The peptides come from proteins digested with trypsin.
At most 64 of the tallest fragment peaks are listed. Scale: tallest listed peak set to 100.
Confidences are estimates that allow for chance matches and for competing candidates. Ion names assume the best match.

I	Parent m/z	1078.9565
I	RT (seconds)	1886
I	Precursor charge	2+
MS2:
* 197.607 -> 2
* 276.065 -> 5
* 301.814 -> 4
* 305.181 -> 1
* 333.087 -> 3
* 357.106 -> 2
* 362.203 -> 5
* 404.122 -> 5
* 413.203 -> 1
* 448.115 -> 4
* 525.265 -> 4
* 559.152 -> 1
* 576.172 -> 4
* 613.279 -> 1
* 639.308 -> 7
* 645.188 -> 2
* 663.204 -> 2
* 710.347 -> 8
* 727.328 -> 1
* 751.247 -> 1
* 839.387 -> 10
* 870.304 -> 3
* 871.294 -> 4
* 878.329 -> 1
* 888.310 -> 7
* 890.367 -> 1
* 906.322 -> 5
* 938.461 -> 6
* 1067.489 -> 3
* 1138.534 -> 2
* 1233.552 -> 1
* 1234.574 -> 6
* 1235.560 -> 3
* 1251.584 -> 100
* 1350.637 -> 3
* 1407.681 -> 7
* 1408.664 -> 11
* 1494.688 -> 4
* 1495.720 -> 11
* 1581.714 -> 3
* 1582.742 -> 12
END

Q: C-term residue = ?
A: Lysine, written K.

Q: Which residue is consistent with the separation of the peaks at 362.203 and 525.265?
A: Gap 163.062: tyrosine (Y), residue mass 163.063.

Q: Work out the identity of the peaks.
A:
276.065 → internal-DC(cam)
305.181 → y3
333.087 → b3
362.203 → y4
404.122 → internal-C(cam)DQ
413.203 → internal-VP(ox)AE
448.115 → b4
525.265 → y5
559.152 → b5-NH3
576.172 → b5
613.279 → internal-P(ox)AEVEA
639.308 → y6
645.188 → b6-H2O
663.204 → b6
710.347 → y7
839.387 → y8
878.329 → a9
888.310 → b9-H2O
906.322 → b9
938.461 → y9
1067.489 → y10
1138.534 → y11
1234.574 → y12-NH3
1251.584 → y12
1350.637 → y13
1407.681 → y14
1494.688 → y15
1581.714 → y16

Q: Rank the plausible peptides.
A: GDC(cam)DQSSGVP(ox)AEVEANYGSAK - probable, 90%

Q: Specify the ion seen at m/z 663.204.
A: The ion at m/z 663.204 is b6, corresponding to the first 6 residues (GDCDQS), charge 1+.

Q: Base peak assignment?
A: The peak at m/z 1251.584 comes from y12, that is, the last 12 residues (PAEVEANYGSAK), charge 1+.

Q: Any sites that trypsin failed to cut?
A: No.